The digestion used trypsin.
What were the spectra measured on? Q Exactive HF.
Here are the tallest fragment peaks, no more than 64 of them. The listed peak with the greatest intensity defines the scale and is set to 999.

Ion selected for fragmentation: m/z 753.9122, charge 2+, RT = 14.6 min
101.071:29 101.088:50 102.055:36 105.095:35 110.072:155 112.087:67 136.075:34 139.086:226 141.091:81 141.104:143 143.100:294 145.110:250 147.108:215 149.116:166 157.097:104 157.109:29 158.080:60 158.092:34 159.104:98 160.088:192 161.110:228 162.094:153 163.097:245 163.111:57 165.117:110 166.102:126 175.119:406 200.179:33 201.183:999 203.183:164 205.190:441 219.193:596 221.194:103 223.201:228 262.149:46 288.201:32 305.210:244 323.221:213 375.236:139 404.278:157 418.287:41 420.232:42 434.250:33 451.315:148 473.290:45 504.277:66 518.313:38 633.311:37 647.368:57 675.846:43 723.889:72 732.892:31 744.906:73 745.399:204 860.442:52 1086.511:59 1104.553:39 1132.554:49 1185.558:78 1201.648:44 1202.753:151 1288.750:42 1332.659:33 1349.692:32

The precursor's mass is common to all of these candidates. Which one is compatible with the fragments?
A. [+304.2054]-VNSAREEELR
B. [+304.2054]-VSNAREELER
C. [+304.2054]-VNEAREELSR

[+304.2054]-VNEAREELSR (C).

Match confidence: almost certain, 99%
Fragment annotation: 102.06 is immonium E; 112.09 is immonium R-17; 157.11 is y1-18; 158.09 is y1-17; 175.12 is y1; 262.15 is y2; 305.21 is whole tag; 375.24 is y3; 404.28 is b1; 504.28 is y4; 633.31 is y5; 647.37 is b3; 744.91 is p-18(2+); 745.40 is p-17(2+); 860.44 is y7; 1086.51 is y9-17